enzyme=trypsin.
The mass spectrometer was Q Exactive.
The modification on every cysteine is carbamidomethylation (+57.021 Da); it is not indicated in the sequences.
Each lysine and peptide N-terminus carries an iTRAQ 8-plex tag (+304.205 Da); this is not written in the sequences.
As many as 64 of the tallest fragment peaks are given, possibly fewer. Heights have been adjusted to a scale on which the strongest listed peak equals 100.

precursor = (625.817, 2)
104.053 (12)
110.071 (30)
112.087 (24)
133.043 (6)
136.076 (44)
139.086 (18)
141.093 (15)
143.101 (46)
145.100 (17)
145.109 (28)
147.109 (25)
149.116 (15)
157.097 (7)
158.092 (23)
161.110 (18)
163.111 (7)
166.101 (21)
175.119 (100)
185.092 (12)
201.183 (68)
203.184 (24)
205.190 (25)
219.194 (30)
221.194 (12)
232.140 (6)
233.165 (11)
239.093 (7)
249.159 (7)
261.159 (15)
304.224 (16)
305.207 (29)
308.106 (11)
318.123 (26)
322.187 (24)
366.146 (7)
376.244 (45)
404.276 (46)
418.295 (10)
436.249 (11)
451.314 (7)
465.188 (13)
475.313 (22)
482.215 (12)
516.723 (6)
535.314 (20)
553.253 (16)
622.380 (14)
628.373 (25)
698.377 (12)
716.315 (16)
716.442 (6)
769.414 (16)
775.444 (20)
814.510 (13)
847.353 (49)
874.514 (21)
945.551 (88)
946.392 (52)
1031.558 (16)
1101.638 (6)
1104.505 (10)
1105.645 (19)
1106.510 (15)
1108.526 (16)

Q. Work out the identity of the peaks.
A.
175.12	y1
482.22	y3
553.25	y4
716.32	y5
847.35	y6
404.28	b1
535.31	b2
698.38	b3
769.41	b4
158.09	y1-NH3
318.12	y2-NH3
465.19	y3-NH3
366.15	internal MYA
104.05	M immonium
112.09	R-NH3 immonium
133.04	C(cam) immonium
136.08	Y immonium

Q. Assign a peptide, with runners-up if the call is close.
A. VMYAFCR
Probability: 0.95
Runners-up: -

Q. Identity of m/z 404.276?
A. m/z 404.276 corresponds to b1, i.e. the first residue (V), charge 1+.

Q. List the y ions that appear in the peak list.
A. y1, y3, y4, y5 and y6.